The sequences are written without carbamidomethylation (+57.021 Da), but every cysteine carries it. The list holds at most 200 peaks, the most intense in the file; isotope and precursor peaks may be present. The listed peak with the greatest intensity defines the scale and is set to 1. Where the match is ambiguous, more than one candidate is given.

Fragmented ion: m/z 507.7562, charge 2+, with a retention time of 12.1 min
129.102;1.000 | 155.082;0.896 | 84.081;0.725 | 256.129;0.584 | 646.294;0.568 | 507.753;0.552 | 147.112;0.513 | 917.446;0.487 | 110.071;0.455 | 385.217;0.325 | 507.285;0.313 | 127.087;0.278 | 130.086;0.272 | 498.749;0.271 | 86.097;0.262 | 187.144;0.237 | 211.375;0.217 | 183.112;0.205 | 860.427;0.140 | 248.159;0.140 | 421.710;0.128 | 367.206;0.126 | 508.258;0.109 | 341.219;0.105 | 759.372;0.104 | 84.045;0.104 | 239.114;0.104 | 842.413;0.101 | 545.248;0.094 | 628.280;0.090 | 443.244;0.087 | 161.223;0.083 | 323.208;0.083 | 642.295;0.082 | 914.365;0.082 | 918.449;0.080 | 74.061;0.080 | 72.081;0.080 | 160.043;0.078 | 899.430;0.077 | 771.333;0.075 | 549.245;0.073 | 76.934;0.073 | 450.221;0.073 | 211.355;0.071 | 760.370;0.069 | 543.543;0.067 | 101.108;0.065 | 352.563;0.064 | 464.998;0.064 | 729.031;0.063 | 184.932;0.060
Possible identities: {"PGTLTCHTK": "99%"}
PTMs: only the fixed ones | Molecular formula: C42H71N13O14S | Theoretical neutral mass: 1013.4964 Da | Bonds covered: 8 of 8 | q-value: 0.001 | Precursor neutral mass: 1013.498 Da | Order not fixed by the main ion series: none
Annotation: y1 147.11; y2 248.16; y3 385.22; y4 545.25; y5 646.29; y6 759.37; y7 860.43; y8 917.45; b2 155.08; b3 256.13; y1-H2O 129.10; y1-NH3 130.09; y3-H2O 367.21; y5-H2O 628.28; y7-H2O 842.41; y7-H2O²⁺ 421.71; y8-H2O 899.43; y8-H2O²⁺ 450.22; a2 127.09; p-H2O²⁺ 498.75; p²⁺ 507.75; HT internal 239.11; immonium T 74.06; immonium K-NH3 84.08; immonium L/I 86.10; immonium K 101.11; immonium H 110.07; p²⁺ iso1 508.26; y6 iso1 760.37; y8 iso1 918.45

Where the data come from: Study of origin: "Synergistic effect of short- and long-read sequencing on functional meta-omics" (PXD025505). Conditions of this sample: organism: human gut metagenome; material: feces; clinical group: healthy; extract: protein fraction from sequential DNA/RNA/protein extraction, in-gel tryptic digest. For digestion, trypsin was used. Instrument used: Q Exactive HF.